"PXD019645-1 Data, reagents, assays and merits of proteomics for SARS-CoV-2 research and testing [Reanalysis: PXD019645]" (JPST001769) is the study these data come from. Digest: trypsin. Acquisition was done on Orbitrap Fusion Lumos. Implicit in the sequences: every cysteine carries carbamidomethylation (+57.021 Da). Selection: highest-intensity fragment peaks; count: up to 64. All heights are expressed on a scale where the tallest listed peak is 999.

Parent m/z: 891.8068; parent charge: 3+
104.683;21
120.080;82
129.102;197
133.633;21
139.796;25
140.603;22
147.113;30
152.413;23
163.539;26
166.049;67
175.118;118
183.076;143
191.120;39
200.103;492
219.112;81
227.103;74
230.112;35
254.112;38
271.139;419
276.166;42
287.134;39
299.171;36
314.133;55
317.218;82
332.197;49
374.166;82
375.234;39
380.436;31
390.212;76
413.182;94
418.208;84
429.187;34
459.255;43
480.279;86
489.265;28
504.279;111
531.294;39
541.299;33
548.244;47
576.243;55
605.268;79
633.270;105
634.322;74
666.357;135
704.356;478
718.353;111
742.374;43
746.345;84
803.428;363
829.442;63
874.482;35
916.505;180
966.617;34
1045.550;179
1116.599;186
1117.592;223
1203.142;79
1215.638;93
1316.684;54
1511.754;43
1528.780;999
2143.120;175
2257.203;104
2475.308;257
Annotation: 175.118 -> y1, 276.166 -> y2, 375.234 -> y3, 504.279 -> y4, 704.356 -> y6, 803.428 -> y7, 916.505 -> y8, 1045.550 -> y9, 1528.780 -> y14, 2143.120 -> y20, 200.103 -> b2, 271.139 -> b3, 418.208 -> b4, 531.294 -> b5, 1511.754 -> y14-NH3, 183.076 -> b2-NH3, 254.112 -> b3-NH3, 390.212 -> a4, 219.112 -> int. AF, 230.112 -> int. TQ, 287.134 -> int. TQG, 299.171 -> int. QGL, 314.133 -> int. PDT, 332.197 -> int. AFI, 374.166 -> int. STQG, 120.080 -> Imm-F
Sequence: AQAFISTQGLKPDTVAELVAEEVTR
Probability: 99%
Molecular formula: C117H193N31O40
Mass error: -1.3 ppm
Intensity explained: 61%
Bonds covered: 13 of 24
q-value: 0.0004
Observed mass: 2672.399 Da
Order not fixed by the main ion series: A1-Q2, S6-K11, P12-A16, A20-E21